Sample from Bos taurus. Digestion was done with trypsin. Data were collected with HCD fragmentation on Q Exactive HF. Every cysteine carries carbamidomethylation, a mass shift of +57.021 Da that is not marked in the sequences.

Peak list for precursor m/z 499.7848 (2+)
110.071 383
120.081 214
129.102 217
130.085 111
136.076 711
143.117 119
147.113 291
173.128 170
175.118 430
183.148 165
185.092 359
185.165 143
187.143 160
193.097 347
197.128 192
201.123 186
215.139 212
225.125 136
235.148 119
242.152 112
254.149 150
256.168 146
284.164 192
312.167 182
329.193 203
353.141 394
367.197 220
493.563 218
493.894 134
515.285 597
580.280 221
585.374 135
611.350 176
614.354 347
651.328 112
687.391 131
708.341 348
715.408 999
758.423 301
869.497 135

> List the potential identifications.
* [Acetyl]-AAVTVSVPGR	very high

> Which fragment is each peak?
175.118 = y1, 329.193 = y3, 515.285 = y5, 614.354 = y6, 715.408 = y7, 185.092 = b2, 284.164 = b3, 312.167 = y3-NH3, 367.197 = b4-H2O, 256.168 = a3, 254.149 = int(VPG)

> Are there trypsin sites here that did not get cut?
No site was missed.